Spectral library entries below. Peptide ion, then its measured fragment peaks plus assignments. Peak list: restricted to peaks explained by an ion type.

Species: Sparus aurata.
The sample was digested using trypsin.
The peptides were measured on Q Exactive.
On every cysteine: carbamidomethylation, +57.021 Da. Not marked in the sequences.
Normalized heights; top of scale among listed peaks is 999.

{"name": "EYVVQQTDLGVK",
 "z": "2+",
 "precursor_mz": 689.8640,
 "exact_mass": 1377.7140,
 "mzs": [101.071, 102.055, 129.102, 130.086, 136.075, 143.117, 147.112, 171.112, 171.148, 199.143, 201.122, 228.133, 229.118, 246.180, 257.123, 265.117, 275.101, 293.112, 303.201, 345.139, 356.191, 374.169, 392.180, 416.284, 435.735, 531.312, 632.359, 743.392, 760.416, 870.467, 871.450, 888.474, 987.542, 1086.611],
 "intensities": [190, 129, 317, 152, 441, 56, 325, 49, 166, 80, 98, 154, 52, 51, 48, 994, 237, 999, 216, 45, 47, 280, 269, 258, 93, 123, 251, 106, 297, 122, 369, 476, 577, 165],
 "ion": ["Q immonium", "a1+", "y1-H2O+", "y1-NH3+", "Y immonium", "int. LG-CO", "y1+", "int. LG", "int. VV-CO", "int. VV", "int. DL-CO", "int. VQ", "int. DL", "y2+", "int. QQ", "a2+", "b2-H2O+", "b2+", "y3+", "int. QTD", "int. VQQ", "b3-H2O+", "b3+", "y4+", "y8-H2O++", "y5+", "y6+", "y7-NH3+", "y7+", "y8-H2O+", "y8-NH3+", "y8+", "y9+", "y10+"]}
ID confidence: very high

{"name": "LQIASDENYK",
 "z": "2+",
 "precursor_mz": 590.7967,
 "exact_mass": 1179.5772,
 "mzs": [84.045, 84.081, 86.097, 101.071, 129.102, 130.086, 147.113, 225.123, 242.150, 310.175, 424.217, 755.317, 826.353, 939.439],
 "intensities": [97, 117, 999, 89, 152, 76, 144, 149, 506, 83, 93, 130, 226, 286],
 "ion": ["E-H2O immonium", "K-NH3 immonium", "L/I immonium", "Q immonium", "y1-H2O+", "y1-NH3+", "y1+", "b2-NH3+", "b2+", "y2+", "y3+", "y6+", "y7+", "y8+"]}
ID confidence: very high

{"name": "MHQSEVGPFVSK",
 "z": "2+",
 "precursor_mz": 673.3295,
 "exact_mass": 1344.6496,
 "mzs": [101.071, 102.055, 110.071, 120.080, 129.102, 130.086, 147.112, 234.143, 241.110, 269.105, 397.162, 577.330, 607.808, 608.309, 634.351, 664.814, 733.420, 949.495, 1060.527, 1077.552],
 "intensities": [114, 245, 999, 171, 870, 438, 769, 299, 146, 941, 276, 101, 153, 154, 216, 248, 133, 213, 152, 214],
 "ion": ["Q immonium", "E immonium", "H immonium", "F immonium", "y1-H2O+", "y1-NH3+", "y1+", "y2+", "a2+", "b2+", "b3+", "y5+", "y11++", "y11++ 13C", "y6+", "precursor-NH3++", "y7+", "y9+", "y10-NH3+", "y10+"]}
ID confidence: very high